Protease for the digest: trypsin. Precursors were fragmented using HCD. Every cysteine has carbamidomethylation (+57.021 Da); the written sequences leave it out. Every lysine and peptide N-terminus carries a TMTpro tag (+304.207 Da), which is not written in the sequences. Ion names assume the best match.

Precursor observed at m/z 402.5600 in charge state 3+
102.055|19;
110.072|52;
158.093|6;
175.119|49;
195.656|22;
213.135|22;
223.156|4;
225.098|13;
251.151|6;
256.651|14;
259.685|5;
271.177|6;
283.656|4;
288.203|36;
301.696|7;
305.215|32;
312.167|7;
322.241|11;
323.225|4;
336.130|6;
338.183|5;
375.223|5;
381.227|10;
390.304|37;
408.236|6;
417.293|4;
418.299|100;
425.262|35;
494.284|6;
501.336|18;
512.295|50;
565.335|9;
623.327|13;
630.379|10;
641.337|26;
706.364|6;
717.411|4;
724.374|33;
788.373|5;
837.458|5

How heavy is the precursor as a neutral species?
1204.658 Da. Working: subtract the proton mass 1.00728 from the m/z, then multiply by 3.

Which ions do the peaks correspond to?
175.119 [y1 +R], 288.203 [y2 +L], 425.262 [y3 +H], 213.135 [y3++], 512.295 [y4 +S], 256.651 [y4++], 641.337 [y5 +E], 788.373 [y6 +M(ox)], 418.299 [b1 +I], 565.335 [b2 +M(ox)], 158.093 [y1-NH3], 271.177 [y2-NH3], 408.236 [y3-NH3], 494.284 [y4-H2O], 623.327 [y5-H2O], 312.167 [y5-H2O++], 724.374 [y6-CH4SO], 501.336 [b2-CH4SO], 630.379 [b3-CH4SO], 717.411 [b4-CH4SO], 390.304 [a1], 381.227 [p-CH4SO+++], 223.156 [int. HL-CO], 225.098 [int. SH], 251.151 [int. HL], 338.183 [int. SHL], 102.055 [E immonium], 110.072 [H immonium], 305.215 [whole tag]

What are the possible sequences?
IM(ox)ESHLR
Reliability: 0.99

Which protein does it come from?
Alpha-mannosidase 2 (MAN2A1, Q16706, Homo sapiens), residues 520 to 526.

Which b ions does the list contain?
b1 and b2.